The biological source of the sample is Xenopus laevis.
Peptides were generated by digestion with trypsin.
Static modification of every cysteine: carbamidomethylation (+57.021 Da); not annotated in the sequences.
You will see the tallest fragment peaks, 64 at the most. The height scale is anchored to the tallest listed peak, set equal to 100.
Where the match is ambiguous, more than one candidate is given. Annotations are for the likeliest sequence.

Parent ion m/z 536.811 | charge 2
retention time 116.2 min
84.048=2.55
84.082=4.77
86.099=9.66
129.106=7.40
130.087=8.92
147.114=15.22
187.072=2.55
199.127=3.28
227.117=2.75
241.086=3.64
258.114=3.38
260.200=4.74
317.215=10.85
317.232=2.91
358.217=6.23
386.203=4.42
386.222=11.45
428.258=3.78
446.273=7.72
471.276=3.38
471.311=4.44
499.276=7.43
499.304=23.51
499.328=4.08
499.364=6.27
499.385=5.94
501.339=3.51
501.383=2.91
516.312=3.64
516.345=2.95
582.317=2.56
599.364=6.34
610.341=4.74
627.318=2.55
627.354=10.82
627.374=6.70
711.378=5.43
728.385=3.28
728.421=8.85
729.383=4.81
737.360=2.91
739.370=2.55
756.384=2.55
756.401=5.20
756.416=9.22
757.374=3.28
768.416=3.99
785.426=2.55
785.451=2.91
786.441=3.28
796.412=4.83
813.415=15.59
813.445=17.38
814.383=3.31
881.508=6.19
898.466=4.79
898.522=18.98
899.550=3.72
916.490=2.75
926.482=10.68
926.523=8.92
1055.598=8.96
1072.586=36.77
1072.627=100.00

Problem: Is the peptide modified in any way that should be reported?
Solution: None.

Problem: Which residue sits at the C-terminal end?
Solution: The residue is lysine (K).

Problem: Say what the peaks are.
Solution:
Imm-E-H2O 84.05
Imm-K-NH3 84.08
Imm-L/I 86.10
y1-H2O 129.11
y1-NH3 130.09
y1 147.11
b2-NH3 227.12
y2 260.20
y3 317.22
a4 358.22
b4 386.22
y4-H2O 428.26
y4 446.27
a5 471.31
b5 499.30
a6 599.36
b6-NH3 610.34
b6 627.35
b7-NH3 739.37
b7 756.40
a8 785.43
b8-NH3 796.41
b8 813.42
y9-H2O 898.52
y9 916.49
b9 926.52
prec 1072.63

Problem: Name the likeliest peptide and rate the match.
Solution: RSAALQEGLK
Posterior probability: 0.99
Alternative assignments: n/a